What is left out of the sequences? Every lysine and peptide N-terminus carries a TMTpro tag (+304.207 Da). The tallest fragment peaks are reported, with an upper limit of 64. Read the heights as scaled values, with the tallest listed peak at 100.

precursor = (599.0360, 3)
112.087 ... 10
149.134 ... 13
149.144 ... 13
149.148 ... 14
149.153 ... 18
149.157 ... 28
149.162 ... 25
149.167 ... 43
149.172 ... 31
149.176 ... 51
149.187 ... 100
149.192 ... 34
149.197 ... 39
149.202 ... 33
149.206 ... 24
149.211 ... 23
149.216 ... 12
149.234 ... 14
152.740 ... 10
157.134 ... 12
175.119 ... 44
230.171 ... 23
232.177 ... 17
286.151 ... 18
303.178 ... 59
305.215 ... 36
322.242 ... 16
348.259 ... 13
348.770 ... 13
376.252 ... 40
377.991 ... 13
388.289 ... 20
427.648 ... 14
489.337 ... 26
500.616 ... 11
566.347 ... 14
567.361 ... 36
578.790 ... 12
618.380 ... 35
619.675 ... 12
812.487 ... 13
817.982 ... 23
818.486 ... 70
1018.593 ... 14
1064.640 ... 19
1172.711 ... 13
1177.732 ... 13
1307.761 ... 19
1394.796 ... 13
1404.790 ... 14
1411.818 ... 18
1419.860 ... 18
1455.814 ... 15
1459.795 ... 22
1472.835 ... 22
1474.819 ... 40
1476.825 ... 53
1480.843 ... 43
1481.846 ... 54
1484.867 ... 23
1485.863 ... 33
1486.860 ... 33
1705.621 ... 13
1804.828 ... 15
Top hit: AIELSLKEQR
How sure: 99%
Error: +0.1 ppm
Share of listed intensity explained: 20%
From protein: Signal transducing adapter molecule 1 (Stam, P70297)
Assignments:
303.178  y2
175.119  y1
376.252  b1
305.215  cleaved tag
618.380  b3
489.337  b2
1064.640  y6
1419.860  y9
286.151  y2-NH3
348.259  a1
1177.732  y7
112.087  immonium R-NH3

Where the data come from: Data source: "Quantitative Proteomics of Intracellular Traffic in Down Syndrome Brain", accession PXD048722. The sample is from Mus musculus. The sample: strain: Ts65Dn x B6C3F1 offspring; material: cerebral cortex synaptic fraction; extract: Triton-insoluble synaptic fraction. Proteins were cut into peptides with trypsin. Acquisition was done on Orbitrap Fusion.